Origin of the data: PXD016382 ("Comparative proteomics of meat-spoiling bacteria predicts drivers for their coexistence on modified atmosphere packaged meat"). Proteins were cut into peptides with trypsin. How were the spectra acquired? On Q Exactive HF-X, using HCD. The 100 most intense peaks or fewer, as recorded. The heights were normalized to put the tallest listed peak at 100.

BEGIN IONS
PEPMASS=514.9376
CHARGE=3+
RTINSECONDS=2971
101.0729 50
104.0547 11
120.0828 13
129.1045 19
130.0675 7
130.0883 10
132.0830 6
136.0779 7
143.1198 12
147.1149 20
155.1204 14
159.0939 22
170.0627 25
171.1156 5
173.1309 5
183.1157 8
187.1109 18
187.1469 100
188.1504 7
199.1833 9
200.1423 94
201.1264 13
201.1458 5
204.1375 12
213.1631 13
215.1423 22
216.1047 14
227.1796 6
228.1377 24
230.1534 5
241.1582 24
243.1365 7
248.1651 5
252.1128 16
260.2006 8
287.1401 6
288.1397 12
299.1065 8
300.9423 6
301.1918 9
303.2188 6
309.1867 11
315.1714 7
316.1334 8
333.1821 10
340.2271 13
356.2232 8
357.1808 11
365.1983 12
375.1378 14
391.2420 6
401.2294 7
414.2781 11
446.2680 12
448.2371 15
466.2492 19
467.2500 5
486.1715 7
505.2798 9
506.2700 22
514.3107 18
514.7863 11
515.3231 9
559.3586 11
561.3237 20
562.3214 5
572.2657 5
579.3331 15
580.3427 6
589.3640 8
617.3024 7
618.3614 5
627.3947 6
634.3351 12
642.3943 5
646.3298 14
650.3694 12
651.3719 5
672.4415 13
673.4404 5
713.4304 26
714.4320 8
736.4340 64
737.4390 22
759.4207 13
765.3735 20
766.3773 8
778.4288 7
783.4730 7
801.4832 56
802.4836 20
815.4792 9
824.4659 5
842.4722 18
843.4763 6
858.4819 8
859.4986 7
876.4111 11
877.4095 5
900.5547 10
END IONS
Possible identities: {"NHLTLAQMQDMIK": "99%"}
PTMs: none | Precursor error: +14.0 ppm | Share of listed intensity explained: 24% | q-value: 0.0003
Peak annotations: Q immonium (101.0729); y4 (506.2700); y6 (765.3735); y1 (147.1149); b5-H2O (561.3237); y1-H2O (129.1045); b4 (466.2492); b2 (252.1128); b5 (579.3331); b4-H2O (448.2371); b3 (365.1983); b6 (650.3694); y5 (634.3351); M immonium (104.0547); y7-NH3 (876.4111); y1-NH3 (130.0883); y2 (260.2006); y6 isotope (766.3773); y5-NH3 (617.3024); b7 (778.4288); y3 (391.2420); y7-NH3 isotope (877.4095); b6 isotope (651.3719); b4 isotope (467.2500)